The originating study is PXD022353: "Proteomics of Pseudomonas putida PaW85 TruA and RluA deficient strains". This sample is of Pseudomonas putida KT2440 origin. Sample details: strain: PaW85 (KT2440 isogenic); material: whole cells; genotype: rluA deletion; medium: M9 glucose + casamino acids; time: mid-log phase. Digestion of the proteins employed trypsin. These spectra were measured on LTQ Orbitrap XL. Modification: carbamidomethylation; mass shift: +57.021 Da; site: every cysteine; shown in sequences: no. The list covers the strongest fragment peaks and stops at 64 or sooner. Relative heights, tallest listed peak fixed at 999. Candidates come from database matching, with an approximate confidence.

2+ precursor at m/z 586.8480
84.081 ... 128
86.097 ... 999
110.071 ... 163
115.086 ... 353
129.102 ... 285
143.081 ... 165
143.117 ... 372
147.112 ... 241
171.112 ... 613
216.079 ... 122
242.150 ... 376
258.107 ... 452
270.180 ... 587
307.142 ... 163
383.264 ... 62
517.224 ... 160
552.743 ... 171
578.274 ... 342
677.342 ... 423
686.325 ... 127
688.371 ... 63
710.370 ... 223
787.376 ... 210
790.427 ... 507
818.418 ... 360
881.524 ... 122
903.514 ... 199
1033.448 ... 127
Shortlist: {"LGVILVN(+0.98)SASAK": 0.90}
Molecular formula: C52H93N13O17 | Calculated mass: 1171.6812 Da | Error: +0.2 ppm | Matched intensity: 59% | Neutral mass: 1171.681 Da | Order not shown by the fragments: L1-G2, N7-A11
Assignments:
- 84.08: immonium K-NH3
- 86.10: immonium L/I
- 129.10: y1-H2O+
- 143.12: a2+
- 147.11: y1+
- 171.11: b2+
- 270.18: b3+
- 383.26: b4+
- 578.27: y6+
- 677.34: y7+
- 790.43: y8+
- 903.51: y9+